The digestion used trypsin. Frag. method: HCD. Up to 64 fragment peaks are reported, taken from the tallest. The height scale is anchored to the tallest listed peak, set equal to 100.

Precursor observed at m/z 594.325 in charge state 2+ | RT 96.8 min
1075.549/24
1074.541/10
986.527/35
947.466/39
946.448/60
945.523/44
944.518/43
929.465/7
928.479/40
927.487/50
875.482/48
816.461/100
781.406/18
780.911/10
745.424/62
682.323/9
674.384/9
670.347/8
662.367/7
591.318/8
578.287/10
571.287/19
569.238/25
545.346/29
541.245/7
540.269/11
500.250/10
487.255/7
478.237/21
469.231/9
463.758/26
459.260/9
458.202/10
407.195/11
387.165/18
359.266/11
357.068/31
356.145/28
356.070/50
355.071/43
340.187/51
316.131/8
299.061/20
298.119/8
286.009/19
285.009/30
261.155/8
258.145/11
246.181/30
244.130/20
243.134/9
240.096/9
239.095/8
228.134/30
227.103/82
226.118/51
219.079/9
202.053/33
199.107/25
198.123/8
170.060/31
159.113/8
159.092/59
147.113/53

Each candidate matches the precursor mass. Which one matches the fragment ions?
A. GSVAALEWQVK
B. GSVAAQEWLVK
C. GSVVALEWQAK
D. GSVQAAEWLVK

Selected: D, GSVQAAEWLVK. Matched b and y ions: 4 for A, 7 for B, 3 for C and 9 for D.

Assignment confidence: very strong
Matched peaks: 147.113 -> y(1) | 159.092 -> immonium W | 226.118 -> b(3)-H2O | 244.130 -> b(3) | 246.181 -> y(2) | 359.266 -> y(3) | 387.165 -> internal AEW | 458.202 -> internal AAEW | 463.758 -> y(8)-H2O++ | 500.250 -> internal AEWL | 545.346 -> y(4) | 674.384 -> y(5) | 745.424 -> y(6) | 816.461 -> y(7) | 927.487 -> y(8)-NH3 | 944.518 -> y(8) | 945.523 -> y(8) 13C